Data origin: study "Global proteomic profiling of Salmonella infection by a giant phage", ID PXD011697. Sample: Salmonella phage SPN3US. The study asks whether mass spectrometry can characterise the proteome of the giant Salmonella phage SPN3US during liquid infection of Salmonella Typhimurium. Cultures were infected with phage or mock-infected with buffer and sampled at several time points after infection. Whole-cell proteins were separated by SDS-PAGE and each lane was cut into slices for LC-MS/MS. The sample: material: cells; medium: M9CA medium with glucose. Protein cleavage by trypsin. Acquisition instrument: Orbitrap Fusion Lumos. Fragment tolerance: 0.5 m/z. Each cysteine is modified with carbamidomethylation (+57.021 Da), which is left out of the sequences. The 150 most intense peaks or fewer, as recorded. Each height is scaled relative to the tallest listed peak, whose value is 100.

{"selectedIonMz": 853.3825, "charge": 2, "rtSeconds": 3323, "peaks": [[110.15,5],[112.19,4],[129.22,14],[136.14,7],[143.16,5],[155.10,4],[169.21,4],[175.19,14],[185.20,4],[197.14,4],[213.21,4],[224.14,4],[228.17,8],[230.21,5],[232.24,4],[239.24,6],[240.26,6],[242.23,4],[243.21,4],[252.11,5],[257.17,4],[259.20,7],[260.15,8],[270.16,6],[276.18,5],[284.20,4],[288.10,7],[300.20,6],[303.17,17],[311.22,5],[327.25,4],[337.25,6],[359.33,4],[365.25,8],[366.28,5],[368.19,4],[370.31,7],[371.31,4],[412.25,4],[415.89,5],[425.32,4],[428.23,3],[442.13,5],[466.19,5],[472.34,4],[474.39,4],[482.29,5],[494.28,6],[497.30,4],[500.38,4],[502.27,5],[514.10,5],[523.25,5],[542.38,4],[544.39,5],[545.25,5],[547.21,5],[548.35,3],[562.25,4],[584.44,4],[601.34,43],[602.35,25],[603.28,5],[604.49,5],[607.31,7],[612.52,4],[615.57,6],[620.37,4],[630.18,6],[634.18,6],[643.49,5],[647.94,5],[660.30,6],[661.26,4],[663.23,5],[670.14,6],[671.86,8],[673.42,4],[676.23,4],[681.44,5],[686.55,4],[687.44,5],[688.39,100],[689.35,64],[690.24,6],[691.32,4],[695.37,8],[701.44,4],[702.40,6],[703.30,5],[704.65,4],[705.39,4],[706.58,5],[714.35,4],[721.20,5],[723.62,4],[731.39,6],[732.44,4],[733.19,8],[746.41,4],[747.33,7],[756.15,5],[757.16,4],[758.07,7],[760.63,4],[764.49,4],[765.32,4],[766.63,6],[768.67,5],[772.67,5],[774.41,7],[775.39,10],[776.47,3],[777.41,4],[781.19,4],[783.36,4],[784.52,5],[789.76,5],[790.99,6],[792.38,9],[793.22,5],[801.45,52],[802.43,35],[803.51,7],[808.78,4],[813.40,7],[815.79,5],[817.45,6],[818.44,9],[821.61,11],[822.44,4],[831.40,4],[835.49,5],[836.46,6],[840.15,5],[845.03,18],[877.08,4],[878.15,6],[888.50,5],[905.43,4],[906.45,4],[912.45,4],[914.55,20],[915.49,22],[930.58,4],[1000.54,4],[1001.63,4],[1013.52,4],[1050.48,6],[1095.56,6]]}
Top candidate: [Gln->pyro-Glu]-QFEADNIDQMEAVGR, probability 0.60
Precursor neutral mass: 1704.750 Da
Fragment ions: 688.39 b6; 801.45 b7; 175.19 y1; 370.31 b3-H2O; 259.20 b2; 112.19 b1; 242.23 b2-NH3; 232.24 y2